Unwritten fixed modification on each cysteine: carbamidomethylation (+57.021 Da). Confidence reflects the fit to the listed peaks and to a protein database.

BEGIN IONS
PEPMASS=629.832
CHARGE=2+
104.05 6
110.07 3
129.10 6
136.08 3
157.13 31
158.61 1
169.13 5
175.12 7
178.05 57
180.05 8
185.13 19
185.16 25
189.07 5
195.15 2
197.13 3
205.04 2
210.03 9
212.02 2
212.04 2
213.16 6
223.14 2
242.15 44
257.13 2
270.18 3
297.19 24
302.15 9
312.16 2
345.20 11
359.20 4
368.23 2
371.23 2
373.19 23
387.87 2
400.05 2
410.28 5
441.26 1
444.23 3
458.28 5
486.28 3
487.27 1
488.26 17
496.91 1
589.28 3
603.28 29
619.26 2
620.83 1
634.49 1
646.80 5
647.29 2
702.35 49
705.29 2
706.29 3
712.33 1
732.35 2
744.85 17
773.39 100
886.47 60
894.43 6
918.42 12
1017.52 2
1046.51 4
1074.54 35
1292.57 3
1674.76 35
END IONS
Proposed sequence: ALGMLAVDNQAR
Chance of being right: 99%
Formula: C52H91N17O17S
Bonds covered: 8 of 11
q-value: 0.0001
Protein match: Formate dehydrogenase-O major subunit (fdoG, P32176)
Species: Escherichia coli
Precursor neutral mass: 1257.649 Da
Order taken from the database: A1-L2, N9-A11
Peak labels: 104.05 -> imm. M; 157.13 -> a2; 175.12 -> y1; 185.13 -> b2; 189.07 -> int(GM); 242.15 -> b3; 302.15 -> int(LGM); 345.20 -> a4; 373.19 -> b4; 458.28 -> a5; 486.28 -> b5; 488.26 -> y4; 603.28 -> y5; 620.83 -> precursor-H2O++; 702.35 -> y6; 773.39 -> y7; 886.47 -> y8; 1017.52 -> y9; 1074.54 -> y10

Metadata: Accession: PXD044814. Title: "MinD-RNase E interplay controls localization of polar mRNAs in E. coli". Sample from Escherichia coli. For digestion, trypsin was used. Instrument = Q Exactive Plus. Where isotope peaks gave a fragment's charge, it was converted to its singly charged m/z.